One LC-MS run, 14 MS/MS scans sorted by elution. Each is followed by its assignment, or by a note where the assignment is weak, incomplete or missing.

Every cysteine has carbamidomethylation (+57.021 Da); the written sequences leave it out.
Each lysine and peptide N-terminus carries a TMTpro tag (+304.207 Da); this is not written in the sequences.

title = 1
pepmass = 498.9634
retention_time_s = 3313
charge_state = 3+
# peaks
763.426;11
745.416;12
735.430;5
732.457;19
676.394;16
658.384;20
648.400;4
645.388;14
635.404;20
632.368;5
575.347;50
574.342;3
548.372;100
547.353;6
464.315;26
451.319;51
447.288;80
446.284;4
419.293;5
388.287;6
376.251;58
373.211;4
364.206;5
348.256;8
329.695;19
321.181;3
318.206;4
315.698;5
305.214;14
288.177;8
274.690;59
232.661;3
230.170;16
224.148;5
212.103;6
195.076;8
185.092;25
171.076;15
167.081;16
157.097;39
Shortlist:
- AAQTSPSPK 99%
Precursor mass error: -1.0 ppm; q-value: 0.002; Stretches of unproven order: none
Annotation: y2 (548.37), b2 (447.29), y2++ (274.69), b1 (376.25), y1 (451.32), b3 (575.35), internal SP-CO (157.10), internal SP (185.09), b4-H2O (658.38), y3 (635.40), y4 (732.46), internal SP-H2O (167.08), b4 (676.39), intact tag (305.21), b5-H2O (745.42), b5 (763.43), a1 (348.26), a3 (547.35), a5 (735.43), a2 (419.29), a4 (648.40), y3++ (318.21)

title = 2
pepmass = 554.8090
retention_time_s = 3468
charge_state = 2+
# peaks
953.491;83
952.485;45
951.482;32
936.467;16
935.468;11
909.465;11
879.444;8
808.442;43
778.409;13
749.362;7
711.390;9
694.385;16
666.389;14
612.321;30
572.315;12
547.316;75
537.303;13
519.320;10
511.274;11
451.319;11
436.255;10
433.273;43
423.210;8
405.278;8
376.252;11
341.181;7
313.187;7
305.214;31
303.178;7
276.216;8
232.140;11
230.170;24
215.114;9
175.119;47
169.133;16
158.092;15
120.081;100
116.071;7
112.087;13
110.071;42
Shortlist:
- MTPSGVGR 80%
Annotation: y1 (175.12), intact tag (305.21), y1-NH3 (158.09), R-NH3 immonium (112.09), b2 (537.30), b5 (778.41), y6 (572.32), y2 (232.14), b1 (436.26), y2-NH3 (215.11)

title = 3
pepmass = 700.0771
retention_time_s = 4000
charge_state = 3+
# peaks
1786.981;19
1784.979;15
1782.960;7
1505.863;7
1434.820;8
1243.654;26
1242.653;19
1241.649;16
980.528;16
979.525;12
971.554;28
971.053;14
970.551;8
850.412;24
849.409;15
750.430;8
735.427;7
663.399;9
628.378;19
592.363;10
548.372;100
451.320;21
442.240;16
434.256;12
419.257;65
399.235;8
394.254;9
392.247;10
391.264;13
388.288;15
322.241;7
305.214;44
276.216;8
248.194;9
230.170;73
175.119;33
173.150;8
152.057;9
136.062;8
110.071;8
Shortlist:
- STVASSEAKPAATIR as its M+1 isotope 90%
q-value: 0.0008; Stretches of unproven order: T2-V3, S6-K9, P10-I14
Annotation: intact tag (305.21), y1 (175.12), y6 (628.38), b1 (392.25), b3 (592.36), b4 (663.40), y11 (1434.82), b5 (750.43), y12 (1505.86), b9++ (735.43)

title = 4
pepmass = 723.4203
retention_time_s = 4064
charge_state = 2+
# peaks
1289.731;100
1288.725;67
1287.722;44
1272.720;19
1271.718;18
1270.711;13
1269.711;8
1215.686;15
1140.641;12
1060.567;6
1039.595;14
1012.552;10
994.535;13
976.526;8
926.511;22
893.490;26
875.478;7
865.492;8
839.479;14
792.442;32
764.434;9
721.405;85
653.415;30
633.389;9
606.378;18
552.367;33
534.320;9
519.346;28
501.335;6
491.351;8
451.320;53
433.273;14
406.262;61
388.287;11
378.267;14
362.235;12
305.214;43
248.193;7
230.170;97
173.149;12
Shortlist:
- QTVMTEK as its M+1 isotope 85%
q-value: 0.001; Stretches of unproven order: none
Annotation: y1 (451.32), intact tag (305.21), b1 (433.27), b6 (994.54), y6 (1012.55), b2 (534.32), b3 (633.39), b4 (764.43), b6-H2O (976.53), b5 (865.49)

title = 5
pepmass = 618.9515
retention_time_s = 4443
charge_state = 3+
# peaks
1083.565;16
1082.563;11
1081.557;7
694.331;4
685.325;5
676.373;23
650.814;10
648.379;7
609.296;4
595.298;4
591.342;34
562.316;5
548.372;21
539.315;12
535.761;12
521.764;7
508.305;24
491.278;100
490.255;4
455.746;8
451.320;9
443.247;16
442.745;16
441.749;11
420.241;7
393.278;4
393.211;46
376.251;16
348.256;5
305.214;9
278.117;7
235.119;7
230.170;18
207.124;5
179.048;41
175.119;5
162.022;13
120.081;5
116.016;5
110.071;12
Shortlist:
- AYHPHCFTCVVC 99%
Precursor mass error: -0.5 ppm; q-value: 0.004; Stretches of unproven order: P4-H5, T8-V10
Annotation: y1 (179.05), b3 (676.37), b1 (376.25), H immonium (110.07), b2 (539.32), b6++ (535.76), b8-H2O++ (650.81), intact tag (305.21), b5++ (455.75), a3 (648.38), y2 (278.12), F immonium (120.08), a1 (348.26), b7++ (609.30)

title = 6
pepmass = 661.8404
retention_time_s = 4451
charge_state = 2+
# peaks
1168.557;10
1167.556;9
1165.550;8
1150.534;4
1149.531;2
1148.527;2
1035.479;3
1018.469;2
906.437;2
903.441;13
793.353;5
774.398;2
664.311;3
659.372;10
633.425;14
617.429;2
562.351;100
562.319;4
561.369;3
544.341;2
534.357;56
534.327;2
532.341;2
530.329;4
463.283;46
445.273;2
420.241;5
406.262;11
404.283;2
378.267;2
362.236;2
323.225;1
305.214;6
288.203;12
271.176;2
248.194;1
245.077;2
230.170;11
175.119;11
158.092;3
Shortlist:
- N(+0.98)EDELELR 99%
Precursor mass error: -1.8 ppm; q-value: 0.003; Stretches of unproven order: none
Annotation: y7 (903.44), y2 (288.20), y1 (175.12), y5 (659.37), intact tag (305.21), b4 (793.35), b1 (420.24), y4 (530.33), b3 (664.31), y1-NH3 (158.09), b6 (1035.48), y6 (774.40), y2-NH3 (271.18), b5 (906.44)

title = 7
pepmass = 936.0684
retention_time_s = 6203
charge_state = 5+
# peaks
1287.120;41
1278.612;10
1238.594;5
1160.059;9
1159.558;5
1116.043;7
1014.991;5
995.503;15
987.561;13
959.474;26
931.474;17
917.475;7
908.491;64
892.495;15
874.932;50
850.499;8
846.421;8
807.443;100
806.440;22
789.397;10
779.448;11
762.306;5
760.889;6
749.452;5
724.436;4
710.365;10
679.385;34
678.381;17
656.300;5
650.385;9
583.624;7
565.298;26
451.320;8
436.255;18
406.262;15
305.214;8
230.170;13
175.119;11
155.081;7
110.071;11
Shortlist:
- TPFVTHPGYDTGNGIQLPGTSGQQPSVGQQMIFEEHGFRR as its M+1 isotope 90%
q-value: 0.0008; Stretches of unproven order: P2-F3, P7-D10, G19-T20, G22-Q24, P25-R39
Annotation: b14++ (874.93), y23++ (1287.12), y16++ (959.47), b15++ (931.47), b16++ (995.50), b1 (406.26), b6 (987.56), H immonium (110.07), y1 (175.12), y23-NH3++ (1278.61), b10++ (710.37), b12++ (789.40), b3 (650.39), y20++ isotope (1160.06), intact tag (305.21), b5 (850.50), b13++ (846.42), internal PG (155.08), y19++ (1116.04), b11++ (760.89), b4 (749.45), y22++ (1238.59), y20++ (1159.56), y17-NH3++ (1014.99)

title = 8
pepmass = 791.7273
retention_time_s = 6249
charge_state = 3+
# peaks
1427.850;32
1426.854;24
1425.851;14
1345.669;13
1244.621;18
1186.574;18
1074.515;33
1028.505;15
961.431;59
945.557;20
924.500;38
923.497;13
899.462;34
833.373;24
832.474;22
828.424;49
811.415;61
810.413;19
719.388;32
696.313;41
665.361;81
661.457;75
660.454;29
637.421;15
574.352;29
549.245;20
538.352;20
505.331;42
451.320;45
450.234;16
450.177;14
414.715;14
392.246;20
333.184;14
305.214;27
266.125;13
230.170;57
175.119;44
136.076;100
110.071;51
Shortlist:
- SICYAETGLLGAHFVCDR 99%
Precursor mass error: +1.0 ppm; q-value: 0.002; Stretches of unproven order: G11-A12, C16-D17
Annotation: Y immonium (136.08), b3 (665.36), y8 (961.43), H immonium (110.07), b4 (828.42), y1 (175.12), b2 (505.33), y5 (696.31), b5 (899.46), y9 (1074.52), intact tag (305.21), y6 (833.37), b1 (392.25), y4 (549.25), b4-H2O (810.41), y11 (1244.62), b8 (1186.57), b6 (1028.51), y3 (450.18), internal GAH (266.13), y12 (1345.67)

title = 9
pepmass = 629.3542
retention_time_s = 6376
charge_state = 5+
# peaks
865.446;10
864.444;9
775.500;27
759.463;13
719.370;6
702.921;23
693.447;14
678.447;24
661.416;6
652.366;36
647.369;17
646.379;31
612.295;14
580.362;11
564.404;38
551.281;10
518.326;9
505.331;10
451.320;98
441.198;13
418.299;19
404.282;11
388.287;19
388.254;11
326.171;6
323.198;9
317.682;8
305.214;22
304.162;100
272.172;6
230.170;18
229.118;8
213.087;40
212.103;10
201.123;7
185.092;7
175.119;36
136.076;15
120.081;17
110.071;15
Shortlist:
- VNEPDKLITTCECVVPNLK as its M+1 isotope 99%
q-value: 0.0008; Stretches of unproven order: P4-K6, T9-V15
Annotation: y1 (451.32), y2 (564.40), b6++ (646.38), y4 (775.50), y3 (678.45), b7++ (702.92), intact tag (305.21), b3 (647.37), b8++ (759.46), b1 (404.28), y4++ (388.25), b2 (518.33), y3-NH3 (661.42)

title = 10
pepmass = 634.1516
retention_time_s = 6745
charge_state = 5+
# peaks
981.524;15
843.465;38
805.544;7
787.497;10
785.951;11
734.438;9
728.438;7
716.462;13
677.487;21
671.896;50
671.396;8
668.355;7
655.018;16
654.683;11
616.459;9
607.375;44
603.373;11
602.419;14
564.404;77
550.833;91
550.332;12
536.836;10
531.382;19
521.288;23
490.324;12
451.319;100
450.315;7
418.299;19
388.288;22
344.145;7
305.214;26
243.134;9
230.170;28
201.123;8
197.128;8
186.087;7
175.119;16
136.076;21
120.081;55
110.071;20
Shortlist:
- IIANALSSEPACLAEIEEDKARR as its M+2 isotope 90%
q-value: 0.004; Stretches of unproven order: L6-E9, P10-R22
Annotation: intact tag (305.21), b1 (418.30), b2 (531.38), y14+++ isotope (655.02), y1 (175.12), y14++ (981.52), b3 (602.42), b4 (716.46), y14+++ (654.68), b5 (787.50)

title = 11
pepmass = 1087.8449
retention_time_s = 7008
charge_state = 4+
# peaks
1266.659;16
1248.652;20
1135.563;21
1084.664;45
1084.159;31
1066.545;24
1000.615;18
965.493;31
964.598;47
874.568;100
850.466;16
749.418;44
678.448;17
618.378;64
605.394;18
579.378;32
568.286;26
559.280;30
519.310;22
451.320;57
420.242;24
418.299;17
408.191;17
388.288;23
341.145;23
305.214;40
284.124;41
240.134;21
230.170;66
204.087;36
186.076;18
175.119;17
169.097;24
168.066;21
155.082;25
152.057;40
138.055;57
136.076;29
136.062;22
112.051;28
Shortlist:
- DVVMTDTSLTEEQAGP(+15.99)GEPAAPYFITKPVVQK as its M+1 isotope 90%
Stretches of unproven order: S8-L9, T10-E18, P19-A21, P22-K27, P28-V29
Annotation: y5 (874.57), b3 (618.38), y1 (451.32), y11++ (964.60), y14++ isotope (1084.66), b4 (749.42), internal GEP (284.12), intact tag (305.21), y2 (579.38), b6 (965.49), y14++ (1084.16), Y immonium (136.08), internal PA (169.10), b7 (1066.55), b1 (420.24), b2 (519.31), internal PAA (240.13), b8-H2O (1135.56), b9-H2O (1248.65), y3 (678.45), internal PYF (408.19), b5 (850.47), b9 (1266.66)

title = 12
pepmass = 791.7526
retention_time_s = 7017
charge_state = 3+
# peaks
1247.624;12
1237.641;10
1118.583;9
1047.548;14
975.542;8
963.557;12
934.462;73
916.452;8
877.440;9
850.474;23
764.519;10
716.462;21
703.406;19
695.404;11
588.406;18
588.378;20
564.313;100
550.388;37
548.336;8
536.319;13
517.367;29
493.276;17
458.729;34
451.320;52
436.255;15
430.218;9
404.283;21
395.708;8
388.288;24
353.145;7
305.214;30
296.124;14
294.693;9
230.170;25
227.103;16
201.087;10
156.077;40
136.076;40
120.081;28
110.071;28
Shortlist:
- MGAPESGLAEYLFDKH 99%
Precursor mass error: +1.2 ppm; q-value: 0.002; Stretches of unproven order: P4-S6
Annotation: b3 (564.31), b7 (934.46), Y immonium (136.08), y1 (156.08), intact tag (305.21), F immonium (120.08), H immonium (110.07), y4 (850.47), y2 (588.38), y3 (703.41), b2 (493.28), internal PE (227.10), b1 (436.26), b8 (1047.55), a3 (536.32), b10 (1247.62), y5 (963.56), internal FDK (695.40), internal AE (201.09), y2++ (294.69), b9 (1118.58), b6 (877.44), b7-H2O (916.45), internal DK (548.34)

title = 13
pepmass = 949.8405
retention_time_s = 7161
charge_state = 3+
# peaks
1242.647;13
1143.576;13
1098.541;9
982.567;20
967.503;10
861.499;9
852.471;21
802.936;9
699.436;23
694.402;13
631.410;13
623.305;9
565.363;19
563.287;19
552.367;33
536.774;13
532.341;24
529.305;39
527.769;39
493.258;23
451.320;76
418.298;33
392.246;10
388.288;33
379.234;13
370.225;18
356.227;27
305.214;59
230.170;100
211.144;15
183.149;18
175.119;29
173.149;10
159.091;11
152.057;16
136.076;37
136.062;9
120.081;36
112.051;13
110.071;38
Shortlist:
- SHPLMDSAVPPIADEPWFTK as its M+1 isotope 99%
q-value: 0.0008; Stretches of unproven order: P3-L4, M5-D6, P10-E15, P16-W17
Annotation: y1 (451.32), intact tag (305.21), b7-H2O++ (527.77), b2 (529.31), H immonium (110.07), F immonium (120.08), y2 (552.37), b6++ (493.26), y3 (699.44), y12++ (852.47), y5 (982.57), b8-H2O++ (563.29), b4++ (370.23), internal PL-CO (183.15), internal PL (211.14), internal PPIA (379.23), b8 (1143.58), b7++ (536.77), b9 (1242.65), W immonium (159.09), b1 (392.25), b6-H2O (967.50), internal PPIADE (623.31), y11++ (802.94)

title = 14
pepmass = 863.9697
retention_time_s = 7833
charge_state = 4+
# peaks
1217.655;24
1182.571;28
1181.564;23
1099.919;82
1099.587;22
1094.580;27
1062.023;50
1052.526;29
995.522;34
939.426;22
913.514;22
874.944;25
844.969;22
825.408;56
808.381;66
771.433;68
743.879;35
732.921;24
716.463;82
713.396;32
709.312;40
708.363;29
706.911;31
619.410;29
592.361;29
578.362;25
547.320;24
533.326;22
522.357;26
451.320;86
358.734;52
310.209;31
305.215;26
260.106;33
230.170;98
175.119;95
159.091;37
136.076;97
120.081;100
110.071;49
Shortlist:
- FYDRSDIDAVYVTTN(+0.98)GIIATSEPPAK 65%
- FYDRSDIDAVYVTTNGIIATSEPPAK as its M+1 isotope 25%
Deamidation and a 13C precursor both add about 1 Da.
Annotation (best match): F immonium (120.08), Y immonium (136.08), y1 (451.32), y4 (716.46), b11++ (825.41), y4++ (358.73), b16++ (1062.02), b10++ (743.88), y3++ (310.21), y3 (619.41), y2 (522.36), intact tag (305.22), b12++ (874.94)

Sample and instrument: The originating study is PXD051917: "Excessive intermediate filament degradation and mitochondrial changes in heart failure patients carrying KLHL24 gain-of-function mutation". Sampled organism(s): Homo sapiens. Protein digestion was performed with trypsin. Instrument: Orbitrap Exploris 480 (fragmentation by HCD).